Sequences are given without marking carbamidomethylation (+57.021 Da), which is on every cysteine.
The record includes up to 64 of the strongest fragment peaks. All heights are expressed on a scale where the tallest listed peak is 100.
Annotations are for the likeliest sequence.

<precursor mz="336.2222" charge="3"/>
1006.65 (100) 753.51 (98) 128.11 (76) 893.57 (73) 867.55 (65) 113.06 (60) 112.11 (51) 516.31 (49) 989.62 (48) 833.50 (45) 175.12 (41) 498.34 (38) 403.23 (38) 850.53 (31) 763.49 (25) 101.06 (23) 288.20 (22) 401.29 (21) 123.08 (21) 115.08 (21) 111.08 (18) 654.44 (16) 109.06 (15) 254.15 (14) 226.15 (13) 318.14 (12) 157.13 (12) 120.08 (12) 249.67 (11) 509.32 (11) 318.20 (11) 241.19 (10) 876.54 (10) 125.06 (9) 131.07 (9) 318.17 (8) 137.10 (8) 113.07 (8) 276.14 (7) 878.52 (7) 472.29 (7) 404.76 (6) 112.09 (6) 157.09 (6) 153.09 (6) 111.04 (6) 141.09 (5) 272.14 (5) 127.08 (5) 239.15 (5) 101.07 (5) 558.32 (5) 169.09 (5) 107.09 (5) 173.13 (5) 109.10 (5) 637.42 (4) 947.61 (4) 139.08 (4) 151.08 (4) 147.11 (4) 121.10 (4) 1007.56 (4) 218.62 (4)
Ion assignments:
175.12 y1
288.20 y2
401.29 y3
498.34 y4
249.67 y4²⁺
654.44 y5
753.51 y6
867.55 y7
254.15 b2
509.32 b4
637.42 y5-NH3
850.53 y7-NH3
112.11 a1
226.15 a2
1006.65 prec
112.09 R-NH3 immonium
Suggested sequence: (+26.02)-LNVRPLLR
Probability: 85%
Other candidates: another sequence or form (prob. 15%)
Theoretical neutral mass: 1005.6447 Da
Bonds covered: 7 of 7
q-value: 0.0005
Precursor neutral mass: 1005.645 Da
Order taken from the database: none

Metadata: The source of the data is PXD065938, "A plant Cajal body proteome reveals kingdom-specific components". This one is from Nicotiana benthamiana. Experimental condition: material: leaf nuclear fractions and isolated Cajal bodies; extract: fluorescence-activated sorted nuclei and particles, crosslink reversed; method: label-free, Orbitrap Exploris 480, top20 HCD; pooled peak list. enzyme=trypsin. Fragment m/z values are singly charged equivalents where a charge could be assigned, and as recorded otherwise.